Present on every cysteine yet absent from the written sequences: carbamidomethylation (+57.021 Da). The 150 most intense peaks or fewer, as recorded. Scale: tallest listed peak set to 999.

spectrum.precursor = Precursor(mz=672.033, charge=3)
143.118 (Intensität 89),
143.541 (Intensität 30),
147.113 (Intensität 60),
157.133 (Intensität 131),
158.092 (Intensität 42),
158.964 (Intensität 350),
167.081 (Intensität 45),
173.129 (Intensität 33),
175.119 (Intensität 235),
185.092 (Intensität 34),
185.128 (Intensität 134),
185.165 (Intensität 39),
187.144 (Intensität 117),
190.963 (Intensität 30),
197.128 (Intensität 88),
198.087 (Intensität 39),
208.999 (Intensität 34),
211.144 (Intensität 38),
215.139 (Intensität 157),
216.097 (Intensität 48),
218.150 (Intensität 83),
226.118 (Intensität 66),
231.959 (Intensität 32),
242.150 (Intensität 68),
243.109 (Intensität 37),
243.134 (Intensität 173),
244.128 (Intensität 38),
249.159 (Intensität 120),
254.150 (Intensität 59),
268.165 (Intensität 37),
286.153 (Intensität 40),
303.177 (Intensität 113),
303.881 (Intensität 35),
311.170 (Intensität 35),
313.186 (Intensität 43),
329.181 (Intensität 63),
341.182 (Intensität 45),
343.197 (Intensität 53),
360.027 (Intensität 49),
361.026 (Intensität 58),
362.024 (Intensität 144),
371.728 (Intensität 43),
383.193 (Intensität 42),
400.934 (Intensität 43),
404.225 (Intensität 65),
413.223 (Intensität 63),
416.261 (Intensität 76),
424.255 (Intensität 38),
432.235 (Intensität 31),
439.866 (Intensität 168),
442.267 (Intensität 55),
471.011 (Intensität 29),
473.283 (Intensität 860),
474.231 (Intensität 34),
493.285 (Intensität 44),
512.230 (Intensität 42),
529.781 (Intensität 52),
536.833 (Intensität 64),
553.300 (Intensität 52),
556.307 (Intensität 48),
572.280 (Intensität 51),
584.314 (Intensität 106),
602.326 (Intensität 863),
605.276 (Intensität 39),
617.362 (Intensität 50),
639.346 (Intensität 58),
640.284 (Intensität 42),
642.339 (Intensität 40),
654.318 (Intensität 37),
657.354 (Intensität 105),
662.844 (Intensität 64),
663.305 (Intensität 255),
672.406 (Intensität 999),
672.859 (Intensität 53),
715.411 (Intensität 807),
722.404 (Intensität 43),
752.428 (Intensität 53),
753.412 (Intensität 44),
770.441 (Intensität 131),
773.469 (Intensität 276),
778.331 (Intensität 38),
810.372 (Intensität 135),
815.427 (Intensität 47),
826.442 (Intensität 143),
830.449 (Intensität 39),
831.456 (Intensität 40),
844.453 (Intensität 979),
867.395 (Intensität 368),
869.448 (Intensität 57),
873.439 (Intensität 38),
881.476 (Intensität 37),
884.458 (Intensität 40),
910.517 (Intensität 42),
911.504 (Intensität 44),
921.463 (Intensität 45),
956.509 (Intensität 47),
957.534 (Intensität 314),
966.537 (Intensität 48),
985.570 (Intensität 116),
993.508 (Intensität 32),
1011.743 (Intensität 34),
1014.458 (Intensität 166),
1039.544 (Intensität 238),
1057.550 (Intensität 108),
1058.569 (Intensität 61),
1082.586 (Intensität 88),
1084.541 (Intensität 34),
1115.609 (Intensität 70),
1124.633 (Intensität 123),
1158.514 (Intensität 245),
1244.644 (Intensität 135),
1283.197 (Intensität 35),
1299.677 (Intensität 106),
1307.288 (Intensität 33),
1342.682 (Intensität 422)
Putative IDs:
#1 VDKVNTIEGTLEIEGIQR (near certain)
Chemical formula: C86H148N24O31
Monoisotopic mass: 2013.0742 Da
Bond coverage: 15 of 17
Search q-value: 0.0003
Precursor neutral mass: 2013.077 Da
Fragment assignments: 158.092 y1-NH3, 175.119 y1, 187.144 internal-TI-CO, 197.128 internal-TI-H2O, 198.087 internal-NT-H2O, 215.139 internal-TI, 216.097 internal-NT, 242.150 internal-IQ, 243.134 internal-IE, 244.128 internal-DK, 286.153 y2-NH3, 303.177 y2, 329.181 b6^2, 343.197 b3, 416.261 y3, 424.255 b4-H2O, 442.267 b4, 473.283 y4, 556.307 b5, 584.314 y5-H2O, 602.326 y5, 639.346 b6-H2O, 657.354 b6, 715.411 y6, 752.428 b7-H2O, 753.412 b7-NH3, 770.441 b7, 826.442 y7-H2O, 844.453 y7, 881.476 b8-H2O, 956.509 b9, 957.534 y8, 1039.544 b10-H2O, 1057.550 b10, 1115.609 y10, 1244.644 y11, 1299.677 b12

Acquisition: Source organism: Nitrososphaera viennensis EN76. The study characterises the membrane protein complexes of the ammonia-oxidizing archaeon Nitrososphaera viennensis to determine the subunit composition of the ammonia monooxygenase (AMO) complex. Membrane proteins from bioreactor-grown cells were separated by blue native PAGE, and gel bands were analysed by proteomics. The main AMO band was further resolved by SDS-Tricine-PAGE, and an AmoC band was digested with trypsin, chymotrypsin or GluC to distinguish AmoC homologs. Sample details: strain: EN76; material: membrane fraction; medium: freshwater medium with ammonium chloride and pyruvate; setting: continuous bioreactor culture; extract: n-dodecyl-beta-D-maltoside solubilised membrane proteins, gel bands. Digestion: trypsin. Measurements were performed with Q Exactive HF as the instrument. Fragment peaks have been charge-reduced to 1+ wherever their charge could be determined.